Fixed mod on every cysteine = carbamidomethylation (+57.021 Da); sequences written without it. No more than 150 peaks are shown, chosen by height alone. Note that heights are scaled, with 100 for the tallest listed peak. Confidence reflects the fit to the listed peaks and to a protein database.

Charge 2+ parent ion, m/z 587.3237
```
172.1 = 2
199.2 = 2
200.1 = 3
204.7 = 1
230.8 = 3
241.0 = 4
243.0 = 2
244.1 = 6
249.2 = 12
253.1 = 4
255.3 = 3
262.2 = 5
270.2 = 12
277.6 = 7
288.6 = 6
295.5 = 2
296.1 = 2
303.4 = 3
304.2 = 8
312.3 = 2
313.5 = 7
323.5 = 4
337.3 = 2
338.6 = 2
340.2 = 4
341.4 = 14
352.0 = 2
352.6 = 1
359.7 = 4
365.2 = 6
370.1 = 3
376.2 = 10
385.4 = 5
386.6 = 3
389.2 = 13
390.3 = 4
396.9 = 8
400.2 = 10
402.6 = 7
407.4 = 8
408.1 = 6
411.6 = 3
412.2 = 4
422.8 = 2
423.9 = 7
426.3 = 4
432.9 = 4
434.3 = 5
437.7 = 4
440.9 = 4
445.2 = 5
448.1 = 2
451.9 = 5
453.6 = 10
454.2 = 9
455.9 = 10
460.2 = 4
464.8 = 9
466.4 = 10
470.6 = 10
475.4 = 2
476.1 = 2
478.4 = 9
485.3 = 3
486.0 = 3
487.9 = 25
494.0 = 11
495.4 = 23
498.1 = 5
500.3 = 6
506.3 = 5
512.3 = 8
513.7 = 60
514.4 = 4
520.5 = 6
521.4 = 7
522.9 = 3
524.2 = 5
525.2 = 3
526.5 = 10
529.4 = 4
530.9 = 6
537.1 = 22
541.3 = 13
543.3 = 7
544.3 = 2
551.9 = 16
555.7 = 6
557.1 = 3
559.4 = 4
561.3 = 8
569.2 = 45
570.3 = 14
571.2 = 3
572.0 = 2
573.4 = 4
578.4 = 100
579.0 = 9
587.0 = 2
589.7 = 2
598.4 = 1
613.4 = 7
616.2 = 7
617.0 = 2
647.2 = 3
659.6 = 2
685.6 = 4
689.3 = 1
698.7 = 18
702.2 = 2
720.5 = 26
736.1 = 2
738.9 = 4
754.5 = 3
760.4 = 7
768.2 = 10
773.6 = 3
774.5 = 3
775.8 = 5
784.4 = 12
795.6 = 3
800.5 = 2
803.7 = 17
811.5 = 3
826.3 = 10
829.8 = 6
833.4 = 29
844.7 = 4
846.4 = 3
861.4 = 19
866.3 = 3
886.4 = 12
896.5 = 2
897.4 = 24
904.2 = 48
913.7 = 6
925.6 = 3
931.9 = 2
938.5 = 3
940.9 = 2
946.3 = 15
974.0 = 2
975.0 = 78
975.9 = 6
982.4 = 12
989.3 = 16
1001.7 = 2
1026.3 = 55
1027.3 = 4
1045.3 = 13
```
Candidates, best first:
1) VVAAIKDSLEE (secure, 98%)
Monoisotopic mass: 1172.6289 Da | Explained intensity: 37% | Bonds covered: 7 of 10 | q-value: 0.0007 | Protein's organism: Trichococcus patagoniensis | Measured neutral mass: 1172.633 Da | Order taken from the database: K6-S8
Annotated peaks:
y6+: 720.5
y7+ +I: 833.4
y8+ +A: 904.2
y9+ +A: 975.0
b2+ +VV: 199.2
b3+ +A: 270.2
b4+ +A: 341.4
b5+ +I: 454.2
b8+ +KDS: 784.4
b9+ +L: 897.4
b10+ +E: 1026.3
b10++: 513.7
y6-H2O+: 702.2
y8-H2O+: 886.4
precursor-H2O++: 578.4
y9+ M+1: 975.9
b10+ M+1: 1027.3

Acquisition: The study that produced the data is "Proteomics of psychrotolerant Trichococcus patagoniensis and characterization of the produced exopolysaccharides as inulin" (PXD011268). The sample analysed here came from Trichococcus patagoniensis. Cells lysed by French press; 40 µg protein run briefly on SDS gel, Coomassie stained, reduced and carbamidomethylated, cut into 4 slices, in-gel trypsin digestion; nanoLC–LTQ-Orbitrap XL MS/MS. Proteins were subjected to digestion with trypsin. Fragmentation technique: CID. Fragment tolerance: 0.5 m/z.